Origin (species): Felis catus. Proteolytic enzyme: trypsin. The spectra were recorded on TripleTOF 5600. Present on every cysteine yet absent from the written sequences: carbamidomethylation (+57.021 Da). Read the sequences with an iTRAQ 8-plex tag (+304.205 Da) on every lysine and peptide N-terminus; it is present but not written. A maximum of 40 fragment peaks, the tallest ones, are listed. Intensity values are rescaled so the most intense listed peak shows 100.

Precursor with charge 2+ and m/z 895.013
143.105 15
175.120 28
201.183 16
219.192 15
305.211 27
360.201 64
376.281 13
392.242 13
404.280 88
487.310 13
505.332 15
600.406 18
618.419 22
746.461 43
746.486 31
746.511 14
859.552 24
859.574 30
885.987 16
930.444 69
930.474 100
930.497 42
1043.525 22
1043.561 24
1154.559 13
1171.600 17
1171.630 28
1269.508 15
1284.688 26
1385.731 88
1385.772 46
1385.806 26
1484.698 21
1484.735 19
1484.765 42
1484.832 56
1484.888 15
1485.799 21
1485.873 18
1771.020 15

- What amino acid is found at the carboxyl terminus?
  Arginine [R].

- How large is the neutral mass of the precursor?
  Take the m/z, subtract 1.00728, multiply what remains by 2, and you get 1788.011 Da.

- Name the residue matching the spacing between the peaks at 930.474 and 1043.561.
  The residue mass of leucine or isoleucine (L/I) is 113.084, which matches the gap of 113.087.

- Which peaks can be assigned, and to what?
  175.120 y1; 305.211 whole tag; 360.201 y3; 376.281 a1; 404.280 b1; 487.310 b2-H2O; 505.332 b2; 600.406 b3-H2O; 618.419 b3; 746.461 b4; 859.552 b5; 930.474 y9; 1043.561 y10; 1154.559 y11-NH3; 1171.600 y11; 1284.688 y12; 1385.731 y13

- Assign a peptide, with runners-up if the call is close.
  1) VTLQIPASSLDANR [99%]

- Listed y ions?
  y1, y3, y9, y10, y11, y12 and y13.